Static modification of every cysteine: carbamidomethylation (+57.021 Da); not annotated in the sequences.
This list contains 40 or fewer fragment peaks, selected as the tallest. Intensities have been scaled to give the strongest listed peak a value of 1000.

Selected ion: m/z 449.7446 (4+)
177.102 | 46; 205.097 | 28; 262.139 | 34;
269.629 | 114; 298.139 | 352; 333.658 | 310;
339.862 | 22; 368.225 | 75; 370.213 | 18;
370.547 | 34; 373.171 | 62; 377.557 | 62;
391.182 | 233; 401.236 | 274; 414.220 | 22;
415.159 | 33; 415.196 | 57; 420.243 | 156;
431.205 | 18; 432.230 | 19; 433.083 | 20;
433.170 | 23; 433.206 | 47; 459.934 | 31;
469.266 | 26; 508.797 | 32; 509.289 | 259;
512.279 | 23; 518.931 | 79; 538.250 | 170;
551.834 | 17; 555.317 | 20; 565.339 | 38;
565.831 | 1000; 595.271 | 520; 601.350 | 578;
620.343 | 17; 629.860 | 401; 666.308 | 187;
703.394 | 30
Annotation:
- b10 2+, 565.831
- b11 2+, 601.350
- y5, 595.271
- b12 2+, 629.860
- y5 2+, 298.139
- y6 2+, 333.658
- b11 3+, 401.236
- b9 2+, 509.289
- y3, 391.182
- y6, 666.308
- y4, 538.250
- b12 3+, 420.243
- y4 2+, 269.629
- y14 3+, 518.931
- y3-H2O, 373.171
- b10 3+, 377.557
- GF-CO internal, 177.102
- y2, 262.139
- b13 2+, 703.394
- GF internal, 205.097
- b13 3+, 469.266
- b14 3+, 512.279
- b9 3+, 339.862
Top hit: LKPEGLHQ(+0.98)LLAGFEDK (60%)
Neutral mass: 1794.949 Da

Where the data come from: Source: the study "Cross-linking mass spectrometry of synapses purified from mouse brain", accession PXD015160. The sample was sourced from Mus musculus. Recorded for this sample: material: hippocampal synaptosomes; treatment: DSSO cross-linking. The peptides result from digestion with trypsin. The fragmentation method was CID, and the measurements were made on LTQ Orbitrap.